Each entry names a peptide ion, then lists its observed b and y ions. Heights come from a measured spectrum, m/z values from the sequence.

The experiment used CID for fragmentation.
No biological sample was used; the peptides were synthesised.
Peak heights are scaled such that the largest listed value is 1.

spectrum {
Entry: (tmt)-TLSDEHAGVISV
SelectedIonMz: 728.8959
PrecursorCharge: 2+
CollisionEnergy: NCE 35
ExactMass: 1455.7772
Peak,m/z,intensità,assegnazione
1,456.735,0.08,b6++
2,492.253,0.12,b7++
3,520.764,0.43,b8++
4,545.329,0.02,y6
5,570.298,1.00,b9++
6,626.840,0.63,b10++
7,646.361,0.17,b4
8,670.356,0.16,b11++
9,682.388,0.02,y7
10,775.404,0.04,b5
11,811.431,0.06,y8
12,912.462,0.09,b6
13,983.500,0.05,b7
14,1040.521,0.01,b8
15,1139.589,0.02,b9
}

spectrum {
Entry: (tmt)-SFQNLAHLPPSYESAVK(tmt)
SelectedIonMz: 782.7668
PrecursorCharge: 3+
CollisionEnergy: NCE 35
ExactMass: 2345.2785
Peak,m/z,intensità,assegnazione
1,376.276,0.16,y1
2,463.263,0.02,y6++
3,464.271,0.03,b2
4,475.344,0.06,y2
5,514.280,0.62,b7++
6,546.381,0.06,y3
7,555.306,0.05,y8++
8,570.822,0.38,b8++
9,592.329,0.03,b3
10,603.832,1.00,y9++
11,619.348,0.06,b9++
12,633.413,0.11,y4
13,660.374,0.09,y10++
14,667.875,0.02,b10++
15,706.372,0.09,b4
16,711.391,0.03,b11++
17,728.904,0.22,y11++
18,764.422,0.33,y12++
19,792.922,0.02,b12++
20,819.456,0.08,b5
21,857.444,0.06,b13++
22,890.493,0.39,b6
23,900.960,0.05,b14++
24,925.519,0.05,y6
25,936.478,0.05,b15++
26,942.015,0.02,y15++
27,986.012,0.05,b16++
28,1012.551,0.05,y7
29,1015.549,0.02,y16++
30,1027.552,0.19,b7
31,1109.604,0.09,y8
32,1140.636,0.42,b8
33,1206.657,0.56,y9
34,1319.741,0.03,y10
35,1334.742,0.03,b10
}

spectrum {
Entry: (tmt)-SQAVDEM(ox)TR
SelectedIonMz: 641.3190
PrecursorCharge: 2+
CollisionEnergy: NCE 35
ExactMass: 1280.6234
Peak,m/z,intensità,assegnazione
1,276.167,0.02,y2
2,317.202,0.05,b1
3,419.192,0.01,y7++
4,423.202,0.04,y3
5,445.261,0.06,b2
6,483.221,0.02,y8++
7,516.298,0.08,b3
8,552.245,0.62,y4
9,615.366,0.23,b4
10,667.272,0.02,y5
11,730.393,1.00,b5
12,766.340,0.02,y6
13,837.377,0.06,y7
14,859.436,0.22,b6
15,965.436,0.03,y8
16,1006.471,0.05,b7
17,1107.519,0.05,b8
}

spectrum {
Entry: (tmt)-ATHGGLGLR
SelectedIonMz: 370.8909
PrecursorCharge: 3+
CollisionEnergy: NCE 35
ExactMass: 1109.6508
Peak,m/z,intensità,assegnazione
1,175.119,0.14,y1
2,229.658,0.10,y4++
3,258.169,0.01,y5++
4,270.161,0.78,b3++
5,286.679,0.03,y6++
6,288.203,0.06,y2
7,298.671,0.48,b4++
8,301.207,0.05,b1
9,327.182,0.83,b5++
10,345.224,0.36,y3
11,355.209,0.20,y7++
12,383.724,0.21,b6++
13,402.255,0.39,b2
14,412.235,0.32,b7++
15,458.309,0.17,y4
16,468.777,0.05,b8++
17,515.330,0.36,y5
18,539.314,0.06,b3
19,572.352,1.00,y6
20,653.357,0.01,b5
}

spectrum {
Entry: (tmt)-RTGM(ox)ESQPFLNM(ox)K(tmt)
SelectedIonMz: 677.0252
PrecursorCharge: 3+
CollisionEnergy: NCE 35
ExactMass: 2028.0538
Peak,m/z,intensità,assegnazione
1,376.276,0.20,y1
2,410.713,0.20,b5++
3,497.783,0.80,y6++
4,518.258,0.80,b7++
5,637.354,0.60,y3
6,640.319,1.00,b9++
7,696.861,0.60,b10++
8,750.438,0.40,y4
9,753.882,0.20,b11++
10,994.559,0.40,y6
11,1035.509,0.40,b7
}

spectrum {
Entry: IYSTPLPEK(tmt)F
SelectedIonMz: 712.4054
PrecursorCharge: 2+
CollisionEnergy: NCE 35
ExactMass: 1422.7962
Peak,m/z,intensità,assegnazione
1,277.155,0.13,b2
2,364.187,0.04,b3
3,431.765,0.01,y5++
4,465.234,0.05,b4
5,480.292,0.29,y6++
6,523.344,0.08,y2
7,530.816,0.14,y7++
8,562.287,0.03,b5
9,574.332,0.08,y8++
10,629.866,0.69,b9++
11,652.387,0.03,y3
12,655.863,0.04,y9++
13,675.371,0.14,b6
14,749.440,0.72,y4
15,862.524,0.04,y5
16,959.576,1.00,y6
17,1060.624,0.07,y7
18,1147.656,0.16,y8
}